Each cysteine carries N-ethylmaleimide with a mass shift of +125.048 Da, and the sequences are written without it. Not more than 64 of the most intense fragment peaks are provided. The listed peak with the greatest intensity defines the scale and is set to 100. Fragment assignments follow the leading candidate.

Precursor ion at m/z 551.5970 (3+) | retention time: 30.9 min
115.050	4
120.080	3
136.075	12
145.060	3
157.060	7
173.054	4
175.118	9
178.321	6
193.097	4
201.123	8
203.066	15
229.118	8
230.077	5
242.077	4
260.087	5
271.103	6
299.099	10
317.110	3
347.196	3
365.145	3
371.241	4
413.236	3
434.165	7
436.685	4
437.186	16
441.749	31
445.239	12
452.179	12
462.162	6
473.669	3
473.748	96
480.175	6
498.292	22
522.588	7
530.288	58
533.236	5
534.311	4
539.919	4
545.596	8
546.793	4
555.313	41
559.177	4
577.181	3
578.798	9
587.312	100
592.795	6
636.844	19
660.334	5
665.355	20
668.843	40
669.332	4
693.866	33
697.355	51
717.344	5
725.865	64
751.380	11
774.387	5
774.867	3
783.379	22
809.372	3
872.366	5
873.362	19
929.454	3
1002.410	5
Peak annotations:
115.05 internal-GG
136.08 imm. Y
145.06 internal-DG-CO
173.05 internal-DG
175.12 y1
203.07 b2
230.08 internal-DGG
242.08 b3-H2O
260.09 b3
299.10 b4-H2O
317.11 b4
371.24 y3
413.24 y8-CH4SO²⁺
441.75 y9-CH4SO²⁺
445.24 y8²⁺
452.18 a5
462.16 b5-H2O
473.75 y9²⁺
480.18 b5
498.29 y10-CH4SO²⁺
522.59 y15³⁺
530.29 y10²⁺
545.60 precursor-H2O³⁺
555.31 y11-CH4SO²⁺
578.80 y11-NH3²⁺
587.31 y11²⁺
636.84 y12-CH4SO²⁺
660.33 y12-NH3²⁺
665.36 y13-CH4SO²⁺
668.84 y12²⁺
693.87 y14-CH4SO²⁺
697.36 y13²⁺
717.34 y14-NH3²⁺
725.87 y14²⁺
751.38 y15-CH4SO²⁺
774.87 y15-NH3²⁺
783.38 y15²⁺
929.45 y9-NH3
Likeliest peptide: SDGGYNLGGM(ox)TGRPVR
Chance of being right: 99%
Modifications: oxidation on M10
Precursor mass error: -2.7 ppm
Share of listed intensity explained: 84%
Bond coverage: 10 of 15

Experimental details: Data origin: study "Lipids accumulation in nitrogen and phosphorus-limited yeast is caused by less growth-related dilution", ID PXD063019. Species listed for the study: Yarrowia lipolytica and Rhodotorula toruloides. Recorded for this sample: strain: IFO0880; material: cells; method: label-free data-dependent acquisition, Orbitrap Fusion Lumos. The digesting enzyme was trypsin. Tandem mass spectra were obtained by HCD.